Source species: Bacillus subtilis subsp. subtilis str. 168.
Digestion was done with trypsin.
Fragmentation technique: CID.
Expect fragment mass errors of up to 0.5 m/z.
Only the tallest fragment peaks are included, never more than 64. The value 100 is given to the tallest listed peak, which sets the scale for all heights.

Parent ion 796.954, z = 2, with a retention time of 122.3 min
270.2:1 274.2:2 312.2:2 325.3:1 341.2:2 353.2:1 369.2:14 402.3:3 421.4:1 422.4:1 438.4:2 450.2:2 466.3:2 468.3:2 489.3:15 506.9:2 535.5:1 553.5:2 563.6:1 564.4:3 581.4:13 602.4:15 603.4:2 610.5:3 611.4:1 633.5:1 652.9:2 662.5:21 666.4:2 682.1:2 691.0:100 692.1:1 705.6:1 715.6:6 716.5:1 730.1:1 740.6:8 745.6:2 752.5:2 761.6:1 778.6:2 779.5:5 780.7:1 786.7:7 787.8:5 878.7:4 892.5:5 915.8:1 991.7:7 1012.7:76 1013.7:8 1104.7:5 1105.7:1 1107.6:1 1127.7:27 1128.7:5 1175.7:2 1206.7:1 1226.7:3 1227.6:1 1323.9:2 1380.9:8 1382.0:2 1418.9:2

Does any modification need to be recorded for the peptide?
Nope.

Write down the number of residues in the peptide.
Residue count: 15.

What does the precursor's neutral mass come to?
1591.893 Da, obtained as 2 × (m/z − 1.00728).

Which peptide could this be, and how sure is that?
{"IVGPVDPEAIISQVR": 0.99}

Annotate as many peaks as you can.
274.2 (y2) | 402.3 (y3) | 466.3 (b5) | 489.3 (y4) | 506.9 (y9++) | 581.4 (b6) | 602.4 (y5) | 603.4 (y5 iso1) | 662.5 (y12++) | 691.0 (y13++) | 715.6 (y6) | 716.5 (y6 iso1) | 740.6 (y14++) | 779.5 (a8) | 786.7 (y7) | 878.7 (b9) | 991.7 (b10) | 1012.7 (y9) | 1013.7 (y9 iso1) | 1104.7 (b11) | 1105.7 (b11 iso1) | 1127.7 (y10) | 1128.7 (y10 iso1) | 1226.7 (y11) | 1227.6 (y11 iso1) | 1323.9 (y12) | 1380.9 (y13) | 1382.0 (y13 iso1) | 1418.9 (b14)